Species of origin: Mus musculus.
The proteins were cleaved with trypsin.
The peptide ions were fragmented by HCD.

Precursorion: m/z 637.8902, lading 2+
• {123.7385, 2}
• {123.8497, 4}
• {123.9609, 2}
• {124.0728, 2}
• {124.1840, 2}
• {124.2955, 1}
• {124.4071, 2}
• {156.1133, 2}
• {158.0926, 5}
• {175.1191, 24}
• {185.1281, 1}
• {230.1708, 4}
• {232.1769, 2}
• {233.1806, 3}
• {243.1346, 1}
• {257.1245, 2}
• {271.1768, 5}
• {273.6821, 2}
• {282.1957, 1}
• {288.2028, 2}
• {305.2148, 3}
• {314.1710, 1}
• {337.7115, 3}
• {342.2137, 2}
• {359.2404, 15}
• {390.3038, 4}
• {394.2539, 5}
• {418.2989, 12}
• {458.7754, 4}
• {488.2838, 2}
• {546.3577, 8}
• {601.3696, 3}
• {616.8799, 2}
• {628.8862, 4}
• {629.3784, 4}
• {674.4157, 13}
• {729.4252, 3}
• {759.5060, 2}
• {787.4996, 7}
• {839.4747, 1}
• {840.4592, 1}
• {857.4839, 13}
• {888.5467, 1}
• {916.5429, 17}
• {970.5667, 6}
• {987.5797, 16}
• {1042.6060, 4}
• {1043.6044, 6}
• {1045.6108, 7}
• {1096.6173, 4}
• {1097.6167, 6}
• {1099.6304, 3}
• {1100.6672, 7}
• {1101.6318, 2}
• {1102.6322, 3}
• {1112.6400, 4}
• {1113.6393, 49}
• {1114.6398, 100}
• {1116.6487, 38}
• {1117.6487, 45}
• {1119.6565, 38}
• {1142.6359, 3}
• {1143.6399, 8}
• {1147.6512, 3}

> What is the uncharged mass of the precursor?
It is 1273.766 Da, since (m/z − 1.00728) × 2 gives that value.

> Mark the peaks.
y1 at 175.12 | y2 at 288.20 | y3 at 359.24 | y4 at 488.28 | y5 at 601.37 | y6 at 729.43 | y7 at 857.48 | b1 at 418.30 | b2 at 546.36 | b3 at 674.42 | b4 at 787.50 | b5 at 916.54 | b6 at 987.58 | b7 at 1100.67 | y1-NH3 at 158.09 | y2-NH3 at 271.18 | y3-NH3 at 342.21 | y7-H2O at 839.47 | y7-NH3 at 840.46 | a1 at 390.30 | a4 at 759.51 | a5 at 888.55 | parent-H2O 2+ at 628.89 | parent-NH3 2+ at 629.38 | int. LEA at 314.17 | tag ion at 305.21

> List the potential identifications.
[+304.2071]-LQQLEALR (confidence 0.99)

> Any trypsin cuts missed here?
No missed sites.

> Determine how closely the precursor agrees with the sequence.
The theoretical value, m/z 637.8912, yields a relative error of -1.6 ppm.

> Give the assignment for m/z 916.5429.
The ion b5 gives the peak at m/z 916.5429; it corresponds to the first 5 residues (LQQLE), charge 1+.

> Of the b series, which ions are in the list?
b1, b2, b3, b4, b5, b6 and b7.